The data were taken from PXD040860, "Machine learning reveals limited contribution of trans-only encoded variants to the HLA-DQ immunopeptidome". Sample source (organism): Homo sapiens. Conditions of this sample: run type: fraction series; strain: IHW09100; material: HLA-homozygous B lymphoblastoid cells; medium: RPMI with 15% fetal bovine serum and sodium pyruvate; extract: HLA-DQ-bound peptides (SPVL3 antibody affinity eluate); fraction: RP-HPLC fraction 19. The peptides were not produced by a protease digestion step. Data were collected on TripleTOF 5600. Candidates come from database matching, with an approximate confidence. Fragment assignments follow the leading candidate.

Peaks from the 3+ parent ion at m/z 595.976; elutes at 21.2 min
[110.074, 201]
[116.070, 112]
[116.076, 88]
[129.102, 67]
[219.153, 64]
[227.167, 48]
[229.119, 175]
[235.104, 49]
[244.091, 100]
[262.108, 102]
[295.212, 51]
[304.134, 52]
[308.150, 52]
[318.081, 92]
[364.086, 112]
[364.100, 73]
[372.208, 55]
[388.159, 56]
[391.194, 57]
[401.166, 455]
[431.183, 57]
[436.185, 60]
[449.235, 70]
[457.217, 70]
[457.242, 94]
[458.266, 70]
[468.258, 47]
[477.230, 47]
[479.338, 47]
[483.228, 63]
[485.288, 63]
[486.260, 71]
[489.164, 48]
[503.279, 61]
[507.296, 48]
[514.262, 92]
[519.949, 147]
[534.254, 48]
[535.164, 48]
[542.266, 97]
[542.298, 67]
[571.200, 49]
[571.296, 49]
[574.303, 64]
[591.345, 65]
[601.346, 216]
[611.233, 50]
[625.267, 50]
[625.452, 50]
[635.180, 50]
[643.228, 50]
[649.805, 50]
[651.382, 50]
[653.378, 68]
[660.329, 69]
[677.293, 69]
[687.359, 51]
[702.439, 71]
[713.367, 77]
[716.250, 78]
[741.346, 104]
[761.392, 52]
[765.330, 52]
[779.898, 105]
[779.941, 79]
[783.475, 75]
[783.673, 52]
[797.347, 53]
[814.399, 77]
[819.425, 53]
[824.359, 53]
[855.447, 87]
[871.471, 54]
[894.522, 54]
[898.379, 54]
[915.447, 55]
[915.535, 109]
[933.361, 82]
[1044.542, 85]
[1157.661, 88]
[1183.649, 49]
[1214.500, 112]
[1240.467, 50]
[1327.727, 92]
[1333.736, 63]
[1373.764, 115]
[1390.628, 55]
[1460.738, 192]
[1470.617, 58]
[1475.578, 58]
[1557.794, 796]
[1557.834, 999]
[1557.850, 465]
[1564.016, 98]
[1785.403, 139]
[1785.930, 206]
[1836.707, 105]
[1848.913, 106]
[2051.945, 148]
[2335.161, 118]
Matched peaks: b_2 = 229.119, y_2-H2O = 244.091, y_2 = 262.108, b_3-H2O = 308.150, int. PSDT = 401.166, y_8^2 = 458.266, y_4-H2O = 485.288, y_4-NH3 = 486.260, y_4 = 503.279, y_9-NH3^2 = 514.262, y_14^3 = 519.949, y_5 = 574.303, y_12^2 = 687.359, y_6 = 702.439, y_7-H2O = 783.475, y_8 = 915.535, y_9 = 1044.542, y_10 = 1157.661, y_12 = 1373.764, y_13 = 1460.738, y_14 = 1557.794, precursor = 1785.930
Plausible peptides:
  VEPSDTIENVKAKIQD, good
Modifications: none; Molecular formula: C76H128N20O29; Calculated mass: 1784.9156 Da; Matched intensity: 32%; Neutral mass: 1784.906 Da